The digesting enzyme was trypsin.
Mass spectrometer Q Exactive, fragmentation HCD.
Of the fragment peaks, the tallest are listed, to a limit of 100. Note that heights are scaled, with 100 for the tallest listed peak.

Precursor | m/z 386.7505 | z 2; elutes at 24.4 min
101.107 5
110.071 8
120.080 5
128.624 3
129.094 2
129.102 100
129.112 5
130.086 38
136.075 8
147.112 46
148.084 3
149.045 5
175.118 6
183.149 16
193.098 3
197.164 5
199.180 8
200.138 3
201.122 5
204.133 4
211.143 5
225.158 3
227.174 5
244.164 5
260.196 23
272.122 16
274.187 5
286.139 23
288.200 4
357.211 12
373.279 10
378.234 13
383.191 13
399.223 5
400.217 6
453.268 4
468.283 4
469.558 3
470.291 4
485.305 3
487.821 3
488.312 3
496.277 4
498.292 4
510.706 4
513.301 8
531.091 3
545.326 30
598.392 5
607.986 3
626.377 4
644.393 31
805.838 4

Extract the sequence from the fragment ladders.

The precursor appears at m/z 386.7505 with charge 2+; its neutral mass is 771.486 Da.

Series: y; read from: C-terminus; start: water plus a proton (19.018):
y1 147.112: +128.094 = K
y2 260.196: +113.084 = L/I
y3 373.279: +113.083 = L/I
y5 545.326: +172.047 = a gap, perhaps D + G
y6 644.393: +99.067 = V
Interval from the last y ion to the full peptide (MH+): 128.10 = K

With a proton (1.007) as the starting point, the b ladder from the N-terminus reads:
b(n) 400.217: +399.210 = a gap, left open
b(n) 513.301: +113.084 = L/I
Remainder from the last b ion to MH+ minus water: 241.18 = a gap, perhaps K + L/I

The steps fix KV[172.047 Da]LLK, where a mass stands for residues that they leave open. L stands for leucine or isoleucine, which have the same mass.

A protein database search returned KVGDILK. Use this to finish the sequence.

GD accounts for the 172.047 gap (calc. 172.048).
The whole peptide comes to 771.485 Da, against 771.486 measured.

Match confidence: 99%
What each peak is:
101.107	a1
129.102	y1-H2O
130.086	y1-NH3
147.112	y1
199.180	int. IL-CO
211.143	b2-NH3
227.174	int. IL
260.196	y2
272.122	int. VGD
286.139	int. GDI
373.279	y3
378.234	p-NH3++
383.191	b4-NH3
399.223	int. GDIL
400.217	b4
470.291	y4-H2O
485.305	a5
496.277	b5-NH3
513.301	b5
545.326	y5
644.393	y6